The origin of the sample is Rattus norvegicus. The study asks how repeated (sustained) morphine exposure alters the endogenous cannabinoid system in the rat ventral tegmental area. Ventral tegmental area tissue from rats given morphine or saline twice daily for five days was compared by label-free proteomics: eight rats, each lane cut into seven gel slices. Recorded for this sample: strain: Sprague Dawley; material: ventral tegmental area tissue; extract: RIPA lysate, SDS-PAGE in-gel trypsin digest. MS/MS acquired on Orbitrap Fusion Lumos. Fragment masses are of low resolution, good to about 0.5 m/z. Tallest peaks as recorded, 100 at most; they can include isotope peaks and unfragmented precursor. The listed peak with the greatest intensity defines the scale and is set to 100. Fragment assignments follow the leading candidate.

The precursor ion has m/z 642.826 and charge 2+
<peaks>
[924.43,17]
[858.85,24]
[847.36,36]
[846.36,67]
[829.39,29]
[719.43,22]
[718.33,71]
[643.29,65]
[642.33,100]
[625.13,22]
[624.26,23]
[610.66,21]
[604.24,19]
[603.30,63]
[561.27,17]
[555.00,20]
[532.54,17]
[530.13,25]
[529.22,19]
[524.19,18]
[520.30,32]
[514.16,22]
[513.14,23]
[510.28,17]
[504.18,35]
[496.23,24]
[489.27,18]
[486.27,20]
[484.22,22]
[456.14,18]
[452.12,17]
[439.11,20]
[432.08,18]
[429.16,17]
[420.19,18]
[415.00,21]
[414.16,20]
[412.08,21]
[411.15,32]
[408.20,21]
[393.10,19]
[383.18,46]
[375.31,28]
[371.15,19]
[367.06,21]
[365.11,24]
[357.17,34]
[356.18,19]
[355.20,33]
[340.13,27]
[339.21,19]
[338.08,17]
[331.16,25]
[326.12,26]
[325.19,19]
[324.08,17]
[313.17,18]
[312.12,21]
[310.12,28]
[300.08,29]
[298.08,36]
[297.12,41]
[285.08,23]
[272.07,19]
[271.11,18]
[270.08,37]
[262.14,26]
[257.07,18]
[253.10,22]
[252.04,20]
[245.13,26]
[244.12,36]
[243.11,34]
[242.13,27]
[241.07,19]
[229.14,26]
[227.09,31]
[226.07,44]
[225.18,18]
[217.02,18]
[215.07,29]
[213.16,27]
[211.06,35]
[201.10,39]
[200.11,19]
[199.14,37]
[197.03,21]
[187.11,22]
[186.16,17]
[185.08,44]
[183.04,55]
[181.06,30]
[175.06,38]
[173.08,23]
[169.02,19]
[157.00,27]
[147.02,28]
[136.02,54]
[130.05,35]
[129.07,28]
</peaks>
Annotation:
y1 +R: 175.06
y2 +S: 262.14
y3 +I: 375.31
y4 +E: 504.18
y5 +V: 603.30
y6 +D: 718.33
y7 +Q: 846.36
b3 +[Ammonia-loss]-QDV: 326.12
b4 +I: 439.11
y4-H2O: 486.27
y5+i: 604.24
y6+i: 719.43
y7+i: 847.36
Best candidate: [Ammonia-loss]-QDVIQDVEISR
Est. probability: 0.99
Formula: C54H89N15O21
Calculated mass: 1283.6357 Da
Bond coverage: 8 of 10
Species: Rattus norvegicus
Measured neutral mass: 1283.637 Da
Stretches of unproven order: Q1-V3